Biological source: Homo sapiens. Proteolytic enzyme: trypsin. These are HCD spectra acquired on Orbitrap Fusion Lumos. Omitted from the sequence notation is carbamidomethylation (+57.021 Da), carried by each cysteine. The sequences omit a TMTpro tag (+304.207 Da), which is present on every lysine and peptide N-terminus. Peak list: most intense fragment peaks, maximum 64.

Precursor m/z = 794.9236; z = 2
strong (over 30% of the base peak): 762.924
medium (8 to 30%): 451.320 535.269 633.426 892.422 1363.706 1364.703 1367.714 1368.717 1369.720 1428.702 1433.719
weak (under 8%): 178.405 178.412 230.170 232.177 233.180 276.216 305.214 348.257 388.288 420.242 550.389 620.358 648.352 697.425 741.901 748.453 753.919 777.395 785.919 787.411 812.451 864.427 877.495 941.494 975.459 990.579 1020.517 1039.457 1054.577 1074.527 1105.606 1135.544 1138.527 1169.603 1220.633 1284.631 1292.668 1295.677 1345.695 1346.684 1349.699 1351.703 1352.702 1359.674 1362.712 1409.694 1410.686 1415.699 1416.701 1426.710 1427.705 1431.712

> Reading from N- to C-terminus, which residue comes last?
Lysine, written K.

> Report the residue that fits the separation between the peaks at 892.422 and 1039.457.
Delta = 147.035; match: methionine (M) with oxidation (residue mass 147.035).

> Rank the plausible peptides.
DDIEN(deam)M(ox)VK, confident

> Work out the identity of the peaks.
intact tag 305.214, b1 420.242, y1 451.320, b2 535.269, y2 550.389, a3 620.358, y3-CH4SO 633.426, b3 648.352, y3 697.425, y4-CH4SO 748.453, parent-CH4SO^2+ 762.924, b4 777.395, parent-H2O^2+ 785.919, y4 812.451, a5 864.427, y5-CH4SO 877.495, b5 892.422, y5 941.494, b6-CH4SO 975.459, y6-CH4SO 990.579, b6 1039.457, y6 1054.577, b7-CH4SO 1074.527, y7-CH4SO 1105.606, b7 1138.527, y7 1169.603

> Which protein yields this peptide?
Stress-70 protein, mitochondrial (HSPA9, P38646), residues 556 to 563.

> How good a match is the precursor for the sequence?
The calculated value is m/z 794.9228, and the resulting error is +1.0 ppm.

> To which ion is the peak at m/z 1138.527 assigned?
The signal at m/z 1138.527 is annotated b7: the first 7 residues (DDIENMV), charge 1+.